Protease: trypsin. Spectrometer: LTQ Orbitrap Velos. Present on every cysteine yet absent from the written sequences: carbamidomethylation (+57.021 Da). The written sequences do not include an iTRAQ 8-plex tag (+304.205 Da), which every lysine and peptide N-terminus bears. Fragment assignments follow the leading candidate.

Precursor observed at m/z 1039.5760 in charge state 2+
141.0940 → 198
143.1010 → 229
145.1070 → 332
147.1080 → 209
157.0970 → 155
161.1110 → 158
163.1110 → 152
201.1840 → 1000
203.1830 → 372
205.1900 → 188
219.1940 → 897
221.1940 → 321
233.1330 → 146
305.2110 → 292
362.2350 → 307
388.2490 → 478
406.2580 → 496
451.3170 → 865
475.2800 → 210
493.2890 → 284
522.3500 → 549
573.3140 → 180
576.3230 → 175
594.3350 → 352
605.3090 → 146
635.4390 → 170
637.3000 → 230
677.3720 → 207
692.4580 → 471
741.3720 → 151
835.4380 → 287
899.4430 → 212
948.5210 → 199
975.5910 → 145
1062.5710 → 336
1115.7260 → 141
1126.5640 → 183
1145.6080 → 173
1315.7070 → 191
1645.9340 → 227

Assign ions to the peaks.
451.3170 = y1, 522.3500 = y2, 635.4390 = y3, 692.4580 = y4, 406.2580 = b1, 493.2890 = b2, 594.3350 = b3, 741.3720 = b4, 899.4430 = b6, 1126.5640 = b8, 475.2800 = b2-H2O, 576.3230 = b3-H2O, 677.3720 = b4-CH4SO, 835.4380 = b6-CH4SO, 948.5210 = b7-CH4SO, 1062.5710 = b8-CH4SO, 305.2110 = whole tag

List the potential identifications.
TSTM[Oxidation]GTLNM[Oxidation]LGLAK
Match confidence: near certain, 99%

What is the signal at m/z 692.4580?
The identity of the m/z 692.4580 peak is y4: the last 4 residues (GLAK), charge 1+.

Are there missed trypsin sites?
No site was missed.

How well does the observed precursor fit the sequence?
The m/z should be 1039.5759 in theory, so the error is +0.1 ppm.